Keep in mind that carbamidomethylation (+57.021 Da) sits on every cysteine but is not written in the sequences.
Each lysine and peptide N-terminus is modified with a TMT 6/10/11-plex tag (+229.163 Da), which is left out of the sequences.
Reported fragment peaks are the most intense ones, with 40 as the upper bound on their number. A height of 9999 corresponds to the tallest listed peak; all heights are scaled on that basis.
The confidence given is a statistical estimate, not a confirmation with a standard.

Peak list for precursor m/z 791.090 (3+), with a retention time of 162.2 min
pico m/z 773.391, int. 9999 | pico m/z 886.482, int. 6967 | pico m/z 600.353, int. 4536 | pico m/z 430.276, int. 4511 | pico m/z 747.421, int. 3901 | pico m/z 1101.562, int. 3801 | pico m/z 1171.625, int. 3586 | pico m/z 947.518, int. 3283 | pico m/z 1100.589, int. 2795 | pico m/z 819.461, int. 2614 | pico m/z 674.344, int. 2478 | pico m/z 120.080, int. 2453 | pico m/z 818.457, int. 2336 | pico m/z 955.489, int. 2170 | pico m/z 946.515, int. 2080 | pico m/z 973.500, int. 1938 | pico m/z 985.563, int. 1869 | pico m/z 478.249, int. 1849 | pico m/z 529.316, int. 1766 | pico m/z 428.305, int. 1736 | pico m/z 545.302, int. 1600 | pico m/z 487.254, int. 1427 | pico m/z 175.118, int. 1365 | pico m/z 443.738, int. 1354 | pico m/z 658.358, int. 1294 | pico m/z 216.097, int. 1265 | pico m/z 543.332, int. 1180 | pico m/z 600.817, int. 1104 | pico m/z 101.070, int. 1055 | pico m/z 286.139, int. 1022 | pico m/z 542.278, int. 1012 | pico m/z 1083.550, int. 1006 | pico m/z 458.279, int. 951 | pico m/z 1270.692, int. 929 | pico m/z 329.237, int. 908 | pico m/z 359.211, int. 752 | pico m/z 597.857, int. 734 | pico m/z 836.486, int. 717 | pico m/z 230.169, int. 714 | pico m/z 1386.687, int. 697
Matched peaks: y1 +R at 175.118; y4 +GVV at 430.276; y5 +D at 545.302; y6 +E at 674.344; y9 +VLV at 985.563; y10 +D at 1100.589; y11 +A at 1171.625; y12 +V at 1270.692; b1 +V at 329.237; b2 +V at 428.305; b3 +N(+0.98) at 543.332; b4 +D at 658.358; b5 +D at 773.391; b7 +LS at 973.500; b8 +Q at 1101.562; b11 +VAD at 1386.687; b7-H2O at 955.489; b8-H2O at 1083.550; SQ internal at 216.097; VAD internal at 286.139; imm. Q at 101.070; intact tag at 230.169
Match: VVN(+0.98)DDLSQVADVLVEDGVVR
Estimated probability: 0.99
PTMs: deamidation on N3
Monoisotopic mass: 2370.2481 Da
Share of listed intensity explained: 55%
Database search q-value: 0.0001
Protein: Amidohydrolase-related domain-containing protein (DPYS, A0ABI7YJM2)
Protein's organism: Felis catus
Neutral mass: 2370.248 Da

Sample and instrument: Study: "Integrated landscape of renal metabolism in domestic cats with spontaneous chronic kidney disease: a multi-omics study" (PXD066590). This sample is of Felis catus origin. The sample: material: kidney cortex. Digestion enzyme: trypsin. The data come from Orbitrap Fusion Lumos.